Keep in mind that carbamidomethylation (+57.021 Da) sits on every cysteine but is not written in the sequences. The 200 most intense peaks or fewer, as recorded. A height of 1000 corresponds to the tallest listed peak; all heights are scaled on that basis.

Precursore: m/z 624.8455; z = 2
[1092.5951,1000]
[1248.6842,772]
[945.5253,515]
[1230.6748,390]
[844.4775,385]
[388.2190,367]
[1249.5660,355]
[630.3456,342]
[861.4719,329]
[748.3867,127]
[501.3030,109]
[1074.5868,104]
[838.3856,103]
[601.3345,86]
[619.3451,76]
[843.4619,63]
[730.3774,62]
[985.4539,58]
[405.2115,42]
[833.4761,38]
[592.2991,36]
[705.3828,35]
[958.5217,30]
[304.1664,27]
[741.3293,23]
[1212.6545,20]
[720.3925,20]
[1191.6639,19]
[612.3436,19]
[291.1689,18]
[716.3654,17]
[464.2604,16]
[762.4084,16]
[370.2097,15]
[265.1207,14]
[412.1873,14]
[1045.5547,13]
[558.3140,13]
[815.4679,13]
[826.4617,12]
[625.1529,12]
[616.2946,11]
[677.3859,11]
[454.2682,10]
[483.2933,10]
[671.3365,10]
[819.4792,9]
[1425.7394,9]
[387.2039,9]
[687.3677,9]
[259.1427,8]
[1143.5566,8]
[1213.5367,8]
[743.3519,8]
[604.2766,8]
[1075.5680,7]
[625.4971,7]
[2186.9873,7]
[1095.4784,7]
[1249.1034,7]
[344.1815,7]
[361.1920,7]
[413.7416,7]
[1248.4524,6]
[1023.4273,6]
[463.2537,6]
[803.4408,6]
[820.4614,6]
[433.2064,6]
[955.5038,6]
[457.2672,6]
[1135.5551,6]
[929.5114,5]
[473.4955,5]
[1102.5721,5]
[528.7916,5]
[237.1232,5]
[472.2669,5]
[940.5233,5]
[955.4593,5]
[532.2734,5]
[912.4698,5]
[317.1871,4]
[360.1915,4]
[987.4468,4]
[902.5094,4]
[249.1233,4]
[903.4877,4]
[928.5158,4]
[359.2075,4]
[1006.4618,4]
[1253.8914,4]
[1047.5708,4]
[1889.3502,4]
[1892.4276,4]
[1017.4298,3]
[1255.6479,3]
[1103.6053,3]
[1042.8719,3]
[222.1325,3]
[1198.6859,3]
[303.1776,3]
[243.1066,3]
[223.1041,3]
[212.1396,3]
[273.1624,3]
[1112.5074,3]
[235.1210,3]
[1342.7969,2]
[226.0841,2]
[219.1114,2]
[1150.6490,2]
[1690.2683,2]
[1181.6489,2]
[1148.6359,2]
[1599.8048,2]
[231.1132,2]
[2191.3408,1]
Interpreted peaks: y3 291.1689, y4 388.2190, y5 501.3030, y6 630.3456, y7 844.4775, y8 945.5253, y9 1092.5951, y10 1191.6639, b3 304.1664, b4 405.2115, b5 619.3451, b6 748.3867, b7 861.4719, b8 958.5217, b9 1045.5547, b10 1102.5721, y4-H2O 370.2097, y5-H2O 483.2933, y7-H2O 826.4617, y7-H2O 2+ 413.7416, y8-H2O 2+ 464.2604, y9-H2O 1074.5868, y9-NH3 1075.5680, b4-H2O 387.2039, b5-H2O 601.3345, b6-H2O 730.3774, b7-H2O 843.4619, a6 720.3925, a7 833.4761, prec 1248.6842, FT-H2O internal 231.1132, FT internal 249.1233, K[hydroxyisobutyryl]E internal 344.1815, K[hydroxyisobutyryl]EL internal 457.2672, FTK[hydroxyisobutyryl] internal 463.2537, TK[hydroxyisobutyryl]EL internal 558.3140, FTK[hydroxyisobutyryl]E internal 592.2991
ID: GVFTK[hydroxyisobutyryl]ELPSGK, 0.90
PTMs: hydroxyisobutyrylation on K5 | Elemental formula: C57H93N13O18 | Theoretical neutral mass: 1247.6762 Da | Precursor mass error: +0.2 ppm | Share of listed intensity explained: 77% | Bonds covered: 10 of 10 | Taxon: Mus musculus | Stretches of unproven order: none

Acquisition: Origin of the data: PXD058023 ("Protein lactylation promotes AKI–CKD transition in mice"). Sampled organism(s): Mus musculus. Experimental condition: material: kidney. Protease for the digest: trypsin. Mass spectrometer: timsTOF Pro. Fragment peaks have been charge-reduced to 1+ wherever their charge could be determined.